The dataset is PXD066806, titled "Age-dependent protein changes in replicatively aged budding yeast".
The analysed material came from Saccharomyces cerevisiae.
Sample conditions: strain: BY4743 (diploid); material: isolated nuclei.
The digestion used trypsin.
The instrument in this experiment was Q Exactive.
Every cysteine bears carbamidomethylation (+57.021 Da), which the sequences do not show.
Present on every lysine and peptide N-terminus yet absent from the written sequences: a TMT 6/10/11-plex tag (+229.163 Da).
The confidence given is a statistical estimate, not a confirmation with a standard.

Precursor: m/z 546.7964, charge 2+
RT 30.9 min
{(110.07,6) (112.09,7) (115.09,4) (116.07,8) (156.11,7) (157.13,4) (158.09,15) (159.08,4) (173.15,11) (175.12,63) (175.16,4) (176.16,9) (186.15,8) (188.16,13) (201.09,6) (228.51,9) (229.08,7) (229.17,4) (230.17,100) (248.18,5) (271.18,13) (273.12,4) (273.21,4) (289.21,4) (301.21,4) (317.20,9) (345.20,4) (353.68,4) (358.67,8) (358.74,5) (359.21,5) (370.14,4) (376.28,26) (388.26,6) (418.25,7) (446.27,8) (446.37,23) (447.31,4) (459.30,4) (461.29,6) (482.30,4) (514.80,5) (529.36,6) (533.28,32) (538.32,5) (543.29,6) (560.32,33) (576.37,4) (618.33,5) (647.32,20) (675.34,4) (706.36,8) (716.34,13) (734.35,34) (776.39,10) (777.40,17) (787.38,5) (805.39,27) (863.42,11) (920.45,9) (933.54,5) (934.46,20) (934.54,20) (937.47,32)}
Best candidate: STDNSAIR
Confidence: 99%
Mods: only the fixed ones
Theoretical neutral mass: 1091.5774 Da
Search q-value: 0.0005
Precursor neutral mass: 1091.578 Da
Residues whose order the peaks leave open: none
Peak assignments:
175.12 y1+
446.27 y4+
560.32 y5+
675.34 y6+
776.39 y7+
317.20 b1+
418.25 b2+
533.28 b3+
647.32 b4+
734.35 b5+
805.39 b6+
158.09 y1-NH3+
271.18 y2-NH3+
543.29 y5-NH3+
716.34 b5-H2O+
787.38 b6-H2O+
289.21 a1+
706.36 a5+
777.40 a6+
273.12 int. NSA
112.09 immonium R-NH3
230.17 intact tag